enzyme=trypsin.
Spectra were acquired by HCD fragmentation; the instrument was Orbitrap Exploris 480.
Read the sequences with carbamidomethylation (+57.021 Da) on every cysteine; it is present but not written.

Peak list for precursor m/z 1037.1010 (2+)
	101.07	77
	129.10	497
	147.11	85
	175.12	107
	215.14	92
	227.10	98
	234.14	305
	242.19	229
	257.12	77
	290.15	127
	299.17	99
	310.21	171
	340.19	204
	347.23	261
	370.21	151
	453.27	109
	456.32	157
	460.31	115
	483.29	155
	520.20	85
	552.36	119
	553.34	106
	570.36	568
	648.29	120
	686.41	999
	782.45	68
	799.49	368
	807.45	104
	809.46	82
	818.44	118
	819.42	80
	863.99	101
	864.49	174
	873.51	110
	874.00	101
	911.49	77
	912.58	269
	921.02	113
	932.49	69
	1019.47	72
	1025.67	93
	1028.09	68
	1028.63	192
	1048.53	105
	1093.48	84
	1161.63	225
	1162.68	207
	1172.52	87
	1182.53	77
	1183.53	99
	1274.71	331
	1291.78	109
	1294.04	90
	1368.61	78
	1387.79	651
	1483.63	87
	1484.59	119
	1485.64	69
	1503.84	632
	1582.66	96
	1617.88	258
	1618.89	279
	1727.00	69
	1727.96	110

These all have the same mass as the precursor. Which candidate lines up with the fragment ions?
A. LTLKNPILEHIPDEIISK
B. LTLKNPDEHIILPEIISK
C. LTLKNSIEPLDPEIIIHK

B, peptide LTLKNPDEHIILPEIISK.

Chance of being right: 99%
Marked peaks: 686.41 [y6]; 1387.79 [b12]; 1503.84 [y13]; 570.36 [b5]; 129.10 [y1-18]; 799.49 [y7]; 1274.71 [b11]; 234.14 [y2]; 1618.89 [y14 13C]; 912.58 [y8]; 347.23 [y3]; 1617.88 [y14]; 242.19 [int. LK]; 1161.63 [b10]; 340.19 [int. LPE]; 864.49 [y15-18^2]; 310.21 [b3-18]; 456.32 [b4]; 552.36 [b5-18]; 460.31 [y4]; 921.02 [y16-18^2]; 1727.96 [y15-18]; 453.27 [int. ILPE]; 1291.78 [y11]; 553.34 [b5-17]; 1048.53 [b9]; 807.45 [b14^2]; 863.99 [b15^2]; 227.10 [int. PE]; 1025.67 [y9]; 215.14 [b2]; 147.11 [y1]; 809.46 [y14^2]; 911.49 [b8]; 1727.00 [b15]; 1028.09 [precursor-18^2]; 782.45 [b7]
Probable co-eluting peptide: LGQAIYEAQQAEGGAAGDASAESGDNVVDADYEEIKDDDR (4+), giving 175.12 [y1]; 290.15 [y2]; 299.17 [b3]; 370.21 [b4]; 483.29 [b5]; 520.20 [y4]; 648.29 [y5]; 1182.53 [y9]